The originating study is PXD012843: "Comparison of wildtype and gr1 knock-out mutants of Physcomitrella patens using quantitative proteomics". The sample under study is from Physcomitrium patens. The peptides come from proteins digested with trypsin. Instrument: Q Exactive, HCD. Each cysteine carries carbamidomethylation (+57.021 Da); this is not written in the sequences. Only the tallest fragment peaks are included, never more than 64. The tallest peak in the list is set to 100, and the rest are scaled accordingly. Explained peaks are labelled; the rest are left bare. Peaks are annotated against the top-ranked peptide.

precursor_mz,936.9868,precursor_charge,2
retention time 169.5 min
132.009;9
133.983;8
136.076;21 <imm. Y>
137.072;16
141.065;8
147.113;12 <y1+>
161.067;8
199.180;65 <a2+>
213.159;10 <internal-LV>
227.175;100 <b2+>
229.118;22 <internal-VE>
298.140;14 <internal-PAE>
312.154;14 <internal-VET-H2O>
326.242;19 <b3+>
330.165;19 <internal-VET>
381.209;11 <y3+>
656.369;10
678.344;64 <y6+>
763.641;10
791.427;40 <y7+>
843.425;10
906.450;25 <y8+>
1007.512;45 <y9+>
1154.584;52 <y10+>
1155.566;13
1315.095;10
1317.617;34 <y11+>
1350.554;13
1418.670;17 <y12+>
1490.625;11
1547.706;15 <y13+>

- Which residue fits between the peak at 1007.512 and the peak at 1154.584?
  The match is phenylalanine (F): gap 147.072, residue mass 147.068.

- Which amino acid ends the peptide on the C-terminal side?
  Lysine (K).

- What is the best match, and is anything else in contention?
  LLVETYFTDLPAEAYK (prob. 99%)